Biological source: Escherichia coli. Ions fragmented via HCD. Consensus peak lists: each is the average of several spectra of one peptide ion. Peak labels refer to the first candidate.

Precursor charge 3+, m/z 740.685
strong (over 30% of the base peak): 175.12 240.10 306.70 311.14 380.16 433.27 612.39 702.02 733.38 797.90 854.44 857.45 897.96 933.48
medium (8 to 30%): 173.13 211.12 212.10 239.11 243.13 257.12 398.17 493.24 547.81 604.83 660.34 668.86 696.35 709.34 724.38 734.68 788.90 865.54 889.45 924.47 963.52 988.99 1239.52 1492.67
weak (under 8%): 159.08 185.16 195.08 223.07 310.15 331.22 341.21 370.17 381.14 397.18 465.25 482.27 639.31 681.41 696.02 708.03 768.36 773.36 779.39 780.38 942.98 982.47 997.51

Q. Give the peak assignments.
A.
175.12	y1 +R
331.22	y2 +R
612.39	y5 +PAI
306.70	y5++
779.39	y6 +S[Phospho]
963.52	y8 +AL
982.47	y17++
257.12	b2 +QQ
681.41	y6-H3PO4
341.21	y6-H3PO4++
865.54	y8-H3PO4
433.27	y8-H3PO4++
547.81	y10-H3PO4++
604.83	y11-H3PO4++
668.86	y12-H3PO4++
709.34	y12-NH3++
733.38	y13-H3PO4++
773.36	y13-H2O++
797.90	y14-H3PO4++
854.44	y15-H3PO4++
897.96	y16-H3PO4++
933.48	y17-H3PO4++
997.51	y18-H3PO4++
239.11	b2-H2O
240.10	b2-NH3
310.15	b3-H2O
311.14	b3-NH3
397.18	b4-H2O
398.17	b4-NH3
639.31	b6-H2O
768.36	b7-H2O
1239.52	b11-H2O
708.03	parent-H3PO4+++
734.68	parent-H2O+++
159.08	int AS
243.13	int LE

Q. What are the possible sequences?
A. QQASLEEQNNDALS[Phospho]PAIRR - 0.99